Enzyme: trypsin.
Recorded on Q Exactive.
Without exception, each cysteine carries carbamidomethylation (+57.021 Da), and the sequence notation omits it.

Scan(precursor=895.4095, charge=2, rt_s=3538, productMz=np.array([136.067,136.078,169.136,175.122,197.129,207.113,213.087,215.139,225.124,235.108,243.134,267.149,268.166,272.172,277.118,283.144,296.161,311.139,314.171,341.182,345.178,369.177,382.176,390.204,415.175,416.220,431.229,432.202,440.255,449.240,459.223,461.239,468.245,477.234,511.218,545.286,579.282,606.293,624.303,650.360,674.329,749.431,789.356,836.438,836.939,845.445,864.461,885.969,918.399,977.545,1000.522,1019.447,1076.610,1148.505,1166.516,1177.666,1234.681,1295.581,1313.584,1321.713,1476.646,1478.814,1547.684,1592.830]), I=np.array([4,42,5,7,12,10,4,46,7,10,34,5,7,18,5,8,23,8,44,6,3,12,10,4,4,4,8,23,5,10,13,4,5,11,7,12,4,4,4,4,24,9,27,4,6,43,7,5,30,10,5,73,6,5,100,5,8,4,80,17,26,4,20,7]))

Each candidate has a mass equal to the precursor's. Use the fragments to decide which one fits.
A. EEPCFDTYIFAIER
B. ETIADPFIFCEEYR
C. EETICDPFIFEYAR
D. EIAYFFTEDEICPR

D fits best.

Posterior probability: 99%
Peak identities: 272.172 -> y2 | 432.202 -> y3 | 545.286 -> y4 | 674.329 -> y5 | 789.356 -> y6 | 918.399 -> y7 | 1019.447 -> y8 | 1166.516 -> y9 | 1313.584 -> y10 | 1476.646 -> y11 | 1547.684 -> y12 | 243.134 -> b2 | 314.171 -> b3 | 477.234 -> b4 | 624.303 -> b5 | 415.175 -> y3-NH3 | 1148.505 -> y9-H2O | 1295.581 -> y10-H2O | 225.124 -> b2-H2O | 296.161 -> b3-H2O | 459.223 -> b4-H2O | 606.293 -> b5-H2O | 215.139 -> a2 | 449.240 -> a4 | 207.113 -> int. AY-CO | 235.108 -> int. AY | 283.144 -> int. YF-CO | 311.139 -> int. YF | 382.176 -> int. AYF | 136.078 -> imm Y